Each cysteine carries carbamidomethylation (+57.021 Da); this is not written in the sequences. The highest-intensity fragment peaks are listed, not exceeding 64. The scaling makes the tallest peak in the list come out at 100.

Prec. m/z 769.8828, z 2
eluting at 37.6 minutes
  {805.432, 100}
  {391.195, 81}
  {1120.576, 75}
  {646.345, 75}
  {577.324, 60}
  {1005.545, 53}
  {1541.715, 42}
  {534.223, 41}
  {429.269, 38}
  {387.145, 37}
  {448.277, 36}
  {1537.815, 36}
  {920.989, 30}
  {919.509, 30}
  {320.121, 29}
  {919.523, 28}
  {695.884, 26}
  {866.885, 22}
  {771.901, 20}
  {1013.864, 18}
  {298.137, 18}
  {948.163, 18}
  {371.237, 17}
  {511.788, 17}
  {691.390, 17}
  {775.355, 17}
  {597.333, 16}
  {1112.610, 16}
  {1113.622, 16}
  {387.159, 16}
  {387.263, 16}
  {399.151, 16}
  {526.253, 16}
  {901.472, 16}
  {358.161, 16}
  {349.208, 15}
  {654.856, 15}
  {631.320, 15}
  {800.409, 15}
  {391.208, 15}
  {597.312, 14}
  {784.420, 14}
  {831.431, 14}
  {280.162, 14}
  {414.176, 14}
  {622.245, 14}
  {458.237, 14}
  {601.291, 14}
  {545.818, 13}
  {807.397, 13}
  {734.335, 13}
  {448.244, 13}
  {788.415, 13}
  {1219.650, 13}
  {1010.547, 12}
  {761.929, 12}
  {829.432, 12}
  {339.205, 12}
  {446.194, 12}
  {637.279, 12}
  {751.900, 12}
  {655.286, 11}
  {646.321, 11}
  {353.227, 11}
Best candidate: FGDVDSIDIEVTTK (0.99)
Modified residues: none
Formula: C67H107N15O26
Calculated monoisotopic mass: 1537.7512 Da
Precursor error: -0.1 ppm
Protein: NADP-dependent malic enzyme (CCNA_03663, A0A0H3CFK2)
Location: 111-124
Observed mass: 1537.751 Da
Residues whose order the peaks leave open: F1-D3, S6-I7, D8-I9, T12-K14
Fragment ions: 320.12 = b3, 349.21 = y3, 358.16 = int DIE, 448.28 = y4, 534.22 = b5, 577.32 = y5, 734.34 = b7, 788.42 = y7-NH3, 805.43 = y7, 1005.55 = y9, 1120.58 = y10, 1219.65 = y11

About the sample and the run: The sample was sourced from Caulobacter vibrioides NA1000. The peptides come from proteins digested with trypsin. Measured on timsTOF Pro.